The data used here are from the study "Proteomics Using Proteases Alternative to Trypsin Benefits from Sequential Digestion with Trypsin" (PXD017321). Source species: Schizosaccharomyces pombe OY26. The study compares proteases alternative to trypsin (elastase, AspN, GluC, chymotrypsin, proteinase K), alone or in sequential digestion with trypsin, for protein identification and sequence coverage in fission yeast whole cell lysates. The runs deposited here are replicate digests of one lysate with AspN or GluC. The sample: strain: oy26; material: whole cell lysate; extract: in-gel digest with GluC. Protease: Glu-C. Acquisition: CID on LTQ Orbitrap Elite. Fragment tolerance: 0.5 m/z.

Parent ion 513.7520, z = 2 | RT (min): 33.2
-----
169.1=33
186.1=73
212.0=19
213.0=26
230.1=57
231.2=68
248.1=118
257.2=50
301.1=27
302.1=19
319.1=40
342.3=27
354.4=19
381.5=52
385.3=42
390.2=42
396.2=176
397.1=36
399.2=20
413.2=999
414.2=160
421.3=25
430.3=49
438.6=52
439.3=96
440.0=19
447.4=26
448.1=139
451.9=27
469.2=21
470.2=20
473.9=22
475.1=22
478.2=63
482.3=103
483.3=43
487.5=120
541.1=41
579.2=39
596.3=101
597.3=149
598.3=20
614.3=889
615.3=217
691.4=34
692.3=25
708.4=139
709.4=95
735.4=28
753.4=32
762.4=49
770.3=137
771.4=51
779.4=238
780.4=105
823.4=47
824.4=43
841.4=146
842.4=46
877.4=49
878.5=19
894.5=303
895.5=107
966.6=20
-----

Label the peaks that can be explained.
* 248.1 = y_2 +DN
* 319.1 = y_3 +A
* 614.3 = y_6 +PPT
* 770.3 = y_7 +R
* 841.4 = y_8 +A
* 421.3 = y_8²⁺
* 186.1 = b_2 +AN
* 257.2 = b_3 +A
* 413.2 = b_4 +R
* 708.4 = b_7 +PPT
* 779.4 = b_8 +A
* 894.5 = b_9 +D
* 230.1 = y_2-H2O
* 301.1 = y_3-H2O
* 596.3 = y_6-H2O
* 597.3 = y_6-NH3
* 753.4 = y_7-NH3
* 823.4 = y_8-H2O
* 169.1 = b_2-NH3
* 396.2 = b_4-NH3
* 691.4 = b_7-NH3
* 762.4 = b_8-NH3
* 877.4 = b_9-NH3
* 385.3 = a_4
* 482.3 = a_5
* 397.1 = b_4-NH3 iso1
* 414.2 = b_4 iso1
* 598.3 = y_6-NH3 iso1
* 615.3 = y_6 iso1
* 771.4 = y_7 iso1
* 780.4 = b_8 iso1
* 842.4 = y_8 iso1
* 878.5 = b_9-NH3 iso1
* 895.5 = b_9 iso1

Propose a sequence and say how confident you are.
ANARPPTADN
How sure: 99%
Competing matches: none

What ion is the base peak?
m/z 413.2, ion b_4, the first 4 residues (ANAR), charge 1+.

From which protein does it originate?
Probable pyruvate decarboxylase Pdc101 (pdc101, Q92345), residues 560 to 569.